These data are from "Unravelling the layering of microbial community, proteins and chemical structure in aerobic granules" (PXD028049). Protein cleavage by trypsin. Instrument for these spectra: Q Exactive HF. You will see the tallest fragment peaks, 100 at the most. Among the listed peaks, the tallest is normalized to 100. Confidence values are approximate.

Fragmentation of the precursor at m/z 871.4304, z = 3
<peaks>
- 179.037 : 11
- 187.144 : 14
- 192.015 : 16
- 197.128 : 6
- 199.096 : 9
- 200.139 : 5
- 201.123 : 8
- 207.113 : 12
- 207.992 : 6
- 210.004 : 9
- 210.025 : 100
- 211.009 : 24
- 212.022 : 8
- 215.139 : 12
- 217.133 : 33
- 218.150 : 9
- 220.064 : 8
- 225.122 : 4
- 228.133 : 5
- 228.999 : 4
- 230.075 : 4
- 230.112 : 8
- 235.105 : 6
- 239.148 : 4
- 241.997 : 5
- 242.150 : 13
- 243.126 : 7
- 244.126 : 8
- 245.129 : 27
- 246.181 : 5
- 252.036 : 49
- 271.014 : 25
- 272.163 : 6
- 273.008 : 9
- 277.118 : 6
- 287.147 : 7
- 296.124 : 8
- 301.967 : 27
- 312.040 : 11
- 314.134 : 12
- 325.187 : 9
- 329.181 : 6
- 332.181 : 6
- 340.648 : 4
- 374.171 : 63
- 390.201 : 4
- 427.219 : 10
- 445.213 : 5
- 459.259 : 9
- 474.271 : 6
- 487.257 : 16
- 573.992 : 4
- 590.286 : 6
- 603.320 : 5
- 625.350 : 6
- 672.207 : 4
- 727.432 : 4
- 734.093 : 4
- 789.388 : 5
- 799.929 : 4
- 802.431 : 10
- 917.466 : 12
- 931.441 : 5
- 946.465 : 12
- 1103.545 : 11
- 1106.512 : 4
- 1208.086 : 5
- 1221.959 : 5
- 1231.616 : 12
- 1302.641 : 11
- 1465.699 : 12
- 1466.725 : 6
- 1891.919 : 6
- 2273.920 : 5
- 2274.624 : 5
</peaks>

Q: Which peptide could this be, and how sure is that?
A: YAPFEIPSEIYAQWDAKEAGQAK
Assignment confidence: 0.99
Other candidates: none

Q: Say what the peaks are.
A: y2-H2O 200.14; y2-NH3 201.12; a2 207.11; y2 218.15; b2 235.11; y3-NH3 329.18; y5 474.27; y6 603.32; y8 802.43; y9 917.47; y17++ 946.47; y10 1103.55; y11 1231.62; y12 1302.64; y13 1465.70; y17 1891.92

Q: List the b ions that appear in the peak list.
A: b2.

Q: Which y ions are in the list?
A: y2, y5, y6, y8, y9, y10, y11, y12, y13 and y17.